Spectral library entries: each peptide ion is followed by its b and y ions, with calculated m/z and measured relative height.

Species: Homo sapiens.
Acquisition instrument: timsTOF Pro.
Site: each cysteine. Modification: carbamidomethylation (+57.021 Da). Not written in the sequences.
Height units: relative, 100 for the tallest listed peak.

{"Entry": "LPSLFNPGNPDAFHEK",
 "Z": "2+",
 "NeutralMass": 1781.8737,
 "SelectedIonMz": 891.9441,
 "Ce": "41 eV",
 "peak_list": [[211.144, 64, "b2"], [411.260, 51, "b4"], [413.214, 16, "y3"], [558.329, 59, "b5"], [631.320, 59, "y5"], [672.372, 100, "b6"], [843.400, 57, "y7"], [1111.517, 45, "y10"], [1223.605, 33, "b12"], [1225.560, 48, "y11"]]}

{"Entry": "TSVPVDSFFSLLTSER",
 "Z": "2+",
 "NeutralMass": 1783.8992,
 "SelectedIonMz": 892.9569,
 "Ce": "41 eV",
 "peak_list": [[484.277, 39, "b5"], [492.241, 62, "y4"], [599.304, 38, "b6"], [605.325, 27, "y5"], [686.336, 39, "b7"], [718.409, 100, "y6"], [805.441, 38, "y7"], [952.510, 73, "y8"], [980.472, 22, "b9"], [1099.578, 39, "y9"], [1186.610, 77, "y10"], [1301.637, 30, "y11"], [1400.706, 5, "y12"], [1497.758, 33, "y13"]]}

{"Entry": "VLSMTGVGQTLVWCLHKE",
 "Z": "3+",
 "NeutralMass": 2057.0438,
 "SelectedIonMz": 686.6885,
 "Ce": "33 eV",
 "peak_list": [[413.214, 51, "y3"], [486.242, 100, "y7^2"], [657.337, 59, "y10^2"], [685.848, 68, "y11^2"], [686.329, 49, "y5"], [763.893, 64, "y13^2"], [814.417, 96, "y14^2"], [872.408, 41, "y6"], [879.937, 77, "y15^2"], [923.453, 61, "y16^2"], [971.477, 64, "y7"], [1084.561, 61, "y8"], [1087.582, 34, "b11"], [1185.609, 100, "y9"], [1186.650, 71, "b12"], [1313.667, 74, "y10"], [1370.688, 27, "y11"], [1469.757, 22, "y12"]]}

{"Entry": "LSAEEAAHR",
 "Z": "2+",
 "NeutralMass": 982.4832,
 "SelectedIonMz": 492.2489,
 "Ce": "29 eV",
 "peak_list": [[383.215, 55, "y3"], [454.252, 51, "y4"], [583.295, 59, "y5"], [601.283, 39, "b6"], [712.337, 44, "y6"], [783.374, 82, "y7"], [870.406, 100, "y8"]]}

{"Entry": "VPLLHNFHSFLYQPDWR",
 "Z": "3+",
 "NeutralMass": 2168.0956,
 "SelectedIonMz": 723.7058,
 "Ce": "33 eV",
 "peak_list": [[310.213, 27, "b3"], [361.198, 46, "y2"], [423.297, 34, "b4"], [476.225, 28, "y3"], [479.767, 75, "b8^2"], [523.283, 75, "b9^2"], [560.355, 61, "b5"], [562.780, 59, "y8^2"], [573.278, 100, "y4"], [596.817, 70, "b10^2"], [653.359, 57, "b11^2"], [701.337, 42, "y5"], [734.890, 46, "b12^2"], [798.920, 58, "b13^2"], [805.381, 63, "y12^2"], [821.467, 59, "b7"], [864.400, 82, "y6"], [873.910, 15, "y13^2"], [904.960, 33, "b15^2"], [930.452, 44, "y14^2"], [977.484, 85, "y7"], [986.995, 63, "y15^2"], [1035.521, 45, "y16^2"], [1124.552, 24, "y8"], [1211.584, 16, "y9"], [1305.710, 33, "b11"], [1348.643, 32, "y10"], [1609.755, 51, "y12"]]}

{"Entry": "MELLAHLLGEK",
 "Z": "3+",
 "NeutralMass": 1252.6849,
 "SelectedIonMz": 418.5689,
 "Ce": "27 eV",
 "peak_list": [[333.177, 42, "y3"], [374.174, 43, "b3"], [440.766, 100, "y8^2"], [446.261, 32, "y4"], [497.308, 65, "y9^2"], [559.345, 25, "y5"], [696.404, 63, "y6"], [767.441, 77, "y7"], [880.525, 53, "y8"]]}

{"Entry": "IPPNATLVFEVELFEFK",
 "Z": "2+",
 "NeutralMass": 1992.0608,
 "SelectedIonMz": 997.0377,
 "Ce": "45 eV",
 "peak_list": [[493.277, 71, "b5"], [683.376, 25, "y5"], [707.409, 100, "b7"], [1082.588, 44, "b10"], [1181.656, 46, "b11"], [1286.667, 74, "y10"]]}